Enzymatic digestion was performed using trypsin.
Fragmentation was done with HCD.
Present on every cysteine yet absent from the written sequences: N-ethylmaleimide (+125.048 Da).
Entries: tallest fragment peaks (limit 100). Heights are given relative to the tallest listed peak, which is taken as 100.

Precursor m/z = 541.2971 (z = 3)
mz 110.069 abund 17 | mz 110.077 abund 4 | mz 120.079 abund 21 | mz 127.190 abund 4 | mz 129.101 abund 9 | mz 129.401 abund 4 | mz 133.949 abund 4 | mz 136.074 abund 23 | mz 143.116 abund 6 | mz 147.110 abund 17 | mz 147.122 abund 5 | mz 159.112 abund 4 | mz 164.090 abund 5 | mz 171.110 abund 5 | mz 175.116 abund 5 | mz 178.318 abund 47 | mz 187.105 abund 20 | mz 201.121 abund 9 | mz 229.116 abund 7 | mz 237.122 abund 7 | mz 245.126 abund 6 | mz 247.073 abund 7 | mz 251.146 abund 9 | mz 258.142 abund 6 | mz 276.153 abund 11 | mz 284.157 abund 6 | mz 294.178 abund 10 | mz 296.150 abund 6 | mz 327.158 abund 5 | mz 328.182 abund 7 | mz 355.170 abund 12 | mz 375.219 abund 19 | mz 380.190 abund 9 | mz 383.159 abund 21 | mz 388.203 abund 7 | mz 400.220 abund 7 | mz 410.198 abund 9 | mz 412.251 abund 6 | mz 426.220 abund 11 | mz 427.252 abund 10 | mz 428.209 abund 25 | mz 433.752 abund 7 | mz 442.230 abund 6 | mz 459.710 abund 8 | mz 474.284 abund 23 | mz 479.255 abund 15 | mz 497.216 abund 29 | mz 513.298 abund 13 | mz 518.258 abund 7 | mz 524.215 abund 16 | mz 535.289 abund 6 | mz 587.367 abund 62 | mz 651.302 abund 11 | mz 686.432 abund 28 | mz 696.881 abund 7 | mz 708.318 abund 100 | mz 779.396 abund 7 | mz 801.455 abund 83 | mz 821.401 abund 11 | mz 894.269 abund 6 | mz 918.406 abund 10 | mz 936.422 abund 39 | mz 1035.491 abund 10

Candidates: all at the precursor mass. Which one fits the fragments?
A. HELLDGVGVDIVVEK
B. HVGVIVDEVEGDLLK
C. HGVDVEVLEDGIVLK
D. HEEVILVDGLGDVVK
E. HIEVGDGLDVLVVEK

The answer is E. The matched b and y ions number 9 for A, 1 for B, 1 for C, 1 for D and 14 for E.

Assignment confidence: near certain, 99%
Peak labels: y1 = 147.11, y2 = 276.15, y3 = 375.22, y4 = 474.28, y5 = 587.37, y6 = 686.43, y7 = 801.46, b2 = 251.15, b3 = 380.19, b4 = 479.26, b6 = 651.30, b7 = 708.32, b8 = 821.40, b9 = 936.42, b10 = 1035.49, b10++ = 518.26, y1-H2O = 129.10, y2-H2O = 258.14, b9-H2O = 918.41, b9-H2O++ = 459.71, precursor-H2O+++ = 535.29, internal LDV = 328.18, Imm-H = 110.07